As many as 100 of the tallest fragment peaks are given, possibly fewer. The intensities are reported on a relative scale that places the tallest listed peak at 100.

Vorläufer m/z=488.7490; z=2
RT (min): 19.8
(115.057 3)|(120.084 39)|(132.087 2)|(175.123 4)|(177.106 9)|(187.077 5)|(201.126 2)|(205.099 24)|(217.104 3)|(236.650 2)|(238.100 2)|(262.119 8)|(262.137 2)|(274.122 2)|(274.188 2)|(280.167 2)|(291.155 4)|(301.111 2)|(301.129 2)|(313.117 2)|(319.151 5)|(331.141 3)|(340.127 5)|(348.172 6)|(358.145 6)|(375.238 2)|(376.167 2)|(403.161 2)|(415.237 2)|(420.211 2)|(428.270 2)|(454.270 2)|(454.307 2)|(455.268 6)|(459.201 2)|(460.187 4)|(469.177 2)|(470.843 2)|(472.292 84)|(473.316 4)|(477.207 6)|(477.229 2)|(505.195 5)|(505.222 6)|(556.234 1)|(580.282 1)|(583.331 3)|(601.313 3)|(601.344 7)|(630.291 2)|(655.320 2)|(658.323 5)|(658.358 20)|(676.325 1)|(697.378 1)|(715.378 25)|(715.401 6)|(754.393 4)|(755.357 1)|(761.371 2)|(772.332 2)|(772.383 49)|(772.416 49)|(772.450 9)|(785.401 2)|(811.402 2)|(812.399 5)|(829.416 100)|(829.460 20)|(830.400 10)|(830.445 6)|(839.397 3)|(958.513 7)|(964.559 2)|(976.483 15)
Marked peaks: 175.123 y1 +R | 274.188 y2 +V | 375.238 y3 +T | 472.292 y4 +P | 601.344 y5 +E | 658.358 y6 +G | 715.378 y7 +G | 772.383 y8 +G | 829.416 y9 +G | 205.099 b2 +FG | 262.119 b3 +G | 319.151 b4 +G | 376.167 b5 +G | 505.195 b6 +E | 454.270 y4-H2O | 455.268 y4-NH3 | 583.331 y5-H2O | 697.378 y7-H2O | 754.393 y8-H2O | 755.357 y8-NH3 | 811.402 y9-H2O | 812.399 y9-NH3 | 301.129 b4-H2O | 358.145 b5-H2O | 120.084 a1 | 177.106 a2 | 348.172 a5 | 477.207 a6 | 976.483 prec | 201.126 int TV | 301.111 int GGGE
Putative IDs:
  FGGGGEPTVR (very high)
Matched intensity: 70%
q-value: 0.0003
Residues whose order the peaks leave open: none

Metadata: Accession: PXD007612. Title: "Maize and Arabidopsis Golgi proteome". Species listed for the study: Arabidopsis thaliana and Zea mays. Sucrose-gradient flotation centrifugation of membranes, optional free-flow electrophoresis fractionation, acetone precipitation, overnight trypsin digestion; nanoLC on C18 ChromXP trap and analytical columns (120 min) coupled to a TripleTOF 5600 plus. Protein cleavage by trypsin. Which instrument? TripleTOF 5600.